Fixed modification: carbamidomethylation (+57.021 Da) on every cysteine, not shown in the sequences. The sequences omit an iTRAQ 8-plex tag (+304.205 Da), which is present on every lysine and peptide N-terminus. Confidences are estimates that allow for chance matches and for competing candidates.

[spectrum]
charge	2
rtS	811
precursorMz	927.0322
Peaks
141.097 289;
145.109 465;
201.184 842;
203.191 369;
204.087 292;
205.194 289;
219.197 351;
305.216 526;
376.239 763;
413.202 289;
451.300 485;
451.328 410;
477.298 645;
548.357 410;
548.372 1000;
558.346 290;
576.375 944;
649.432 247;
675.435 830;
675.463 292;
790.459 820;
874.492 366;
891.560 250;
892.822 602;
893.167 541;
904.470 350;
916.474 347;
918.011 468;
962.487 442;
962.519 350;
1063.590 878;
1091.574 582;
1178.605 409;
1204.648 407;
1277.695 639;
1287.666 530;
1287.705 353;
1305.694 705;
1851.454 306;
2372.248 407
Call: ATVVDGDELTPK
Chance of being right: 99%
Elemental formula: C67[13C]14H137N19[15N]2O27
Mass error: +5.1 ppm
Intensity explained: 55%
Cleavages seen: 9 of 11
Observed mass: 1852.050 Da
Fragment matches:
451.328 y1
548.372 y2
649.432 y3
891.560 y5
1063.590 y7
1178.605 y8
1277.695 y9
477.298 b2
576.375 b3
675.435 b4
790.459 b5
962.519 b7
1091.574 b8
1204.648 b9
1305.694 b10
558.346 b3-H2O
1287.666 b10-H2O
918.011 prec-H2O^2
305.216 tag ion

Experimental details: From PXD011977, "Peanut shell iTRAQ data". Sample organism: Arachis hypogaea. The sample: run type: fraction series; material: shell; extract: high-pH reversed-phase peptide fraction; itraq channels: mixed treatment conditions. Protease for the digest: trypsin. Measurements were performed with TripleTOF 5600 as the instrument.